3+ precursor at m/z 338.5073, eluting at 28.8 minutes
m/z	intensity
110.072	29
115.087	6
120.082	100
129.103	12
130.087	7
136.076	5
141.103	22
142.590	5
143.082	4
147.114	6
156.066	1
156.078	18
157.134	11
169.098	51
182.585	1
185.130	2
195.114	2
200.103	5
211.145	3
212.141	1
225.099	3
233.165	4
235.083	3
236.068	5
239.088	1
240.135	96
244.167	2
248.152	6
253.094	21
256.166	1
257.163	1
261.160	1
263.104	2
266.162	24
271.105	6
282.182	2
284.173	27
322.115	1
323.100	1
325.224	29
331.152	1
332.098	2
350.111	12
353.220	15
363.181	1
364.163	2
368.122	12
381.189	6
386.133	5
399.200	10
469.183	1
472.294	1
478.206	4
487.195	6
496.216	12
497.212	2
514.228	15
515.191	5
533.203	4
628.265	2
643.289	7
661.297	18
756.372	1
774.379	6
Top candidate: PAALFDDHK
ID confidence: confident, 99%
PTMs: none; Formula: C46H68N12O14; Monoisotopic mass: 1012.4978 Da; Precursor error: +2.2 ppm; Intensity explained: 85%; Cleavages seen: 7 of 8; Source protein: Protein-arginine deiminase type-3 (PADI3, Q9ULW8); Position in protein: 190-198; Protein's organism: Homo sapiens; Measured neutral mass: 1012.500 Da
Marked peaks:
147.114 y1
284.173 y2
142.590 y2(2+)
399.200 y3
200.103 y3(2+)
514.228 y4
661.297 y5
331.152 y5(2+)
774.379 y6
169.098 b2
240.135 b3
353.220 b4
129.103 y1-H2O
130.087 y1-NH3
266.162 y2-H2O
381.189 y3-H2O
496.216 y4-H2O
643.289 y5-H2O
756.372 y6-H2O
141.103 a2
212.141 a3
325.224 a4
115.087 internal AA-CO
143.082 internal AA
157.134 internal AL-CO
185.130 internal AL
225.099 internal DH-CO
233.165 internal LF-CO
253.094 internal DH
256.166 internal AAL
261.160 internal LF
263.104 internal FD
368.122 internal DDH
515.191 internal FDDH
110.072 H immonium
120.082 F immonium

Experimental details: Species: Homo sapiens. Which fragmentation method? HCD.